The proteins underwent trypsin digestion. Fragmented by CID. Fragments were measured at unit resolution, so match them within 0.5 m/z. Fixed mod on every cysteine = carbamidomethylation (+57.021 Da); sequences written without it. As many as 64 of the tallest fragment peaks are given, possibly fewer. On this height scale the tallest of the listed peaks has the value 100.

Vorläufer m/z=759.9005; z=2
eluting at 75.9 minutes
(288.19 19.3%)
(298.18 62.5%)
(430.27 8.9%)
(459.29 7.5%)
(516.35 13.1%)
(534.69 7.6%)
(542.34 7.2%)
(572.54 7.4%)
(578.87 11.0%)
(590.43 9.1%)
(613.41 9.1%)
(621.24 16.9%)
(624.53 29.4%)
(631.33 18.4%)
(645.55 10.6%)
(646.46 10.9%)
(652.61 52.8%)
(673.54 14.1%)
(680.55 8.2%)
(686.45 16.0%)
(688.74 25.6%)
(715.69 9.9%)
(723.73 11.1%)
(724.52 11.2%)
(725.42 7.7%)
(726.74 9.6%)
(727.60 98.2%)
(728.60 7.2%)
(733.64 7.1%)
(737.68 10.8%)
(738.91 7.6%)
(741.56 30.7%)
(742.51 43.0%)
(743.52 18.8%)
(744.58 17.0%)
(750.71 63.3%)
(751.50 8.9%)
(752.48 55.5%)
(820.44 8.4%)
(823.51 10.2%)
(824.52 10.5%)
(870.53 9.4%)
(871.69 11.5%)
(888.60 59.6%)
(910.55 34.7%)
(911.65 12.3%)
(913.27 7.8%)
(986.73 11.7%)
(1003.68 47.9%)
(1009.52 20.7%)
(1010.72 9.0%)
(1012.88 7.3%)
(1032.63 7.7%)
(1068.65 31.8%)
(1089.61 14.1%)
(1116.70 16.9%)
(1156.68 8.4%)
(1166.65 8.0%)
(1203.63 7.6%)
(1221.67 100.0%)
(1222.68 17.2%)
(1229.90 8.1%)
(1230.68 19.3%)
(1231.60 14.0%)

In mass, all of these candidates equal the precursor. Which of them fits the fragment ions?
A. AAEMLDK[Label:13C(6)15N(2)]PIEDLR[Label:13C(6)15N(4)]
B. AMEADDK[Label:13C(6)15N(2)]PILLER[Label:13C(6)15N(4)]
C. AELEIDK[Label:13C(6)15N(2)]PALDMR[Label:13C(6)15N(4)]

Which one? A, AAEMLDK[Label:13C(6)15N(2)]PIEDLR[Label:13C(6)15N(4)]. Matched b and y ions by option: 12 for A, 3 for B and 2 for C.

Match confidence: secure, 99%
Ion assignments:
y2	298.18
y4	542.34
y6	752.48
y7	888.60
y8	1003.68
y9	1116.70
y10++	624.53
y12++	724.52
b5	516.35
b6	631.33
b11	1221.67
y7-H2O	870.53
y10-NH3	1230.68
b6-H2O	613.41
b10-NH3	1089.61
b11-H2O	1203.63
prec-H2O++	750.71
b11 M+1	1222.68
y10-NH3 M+1	1231.60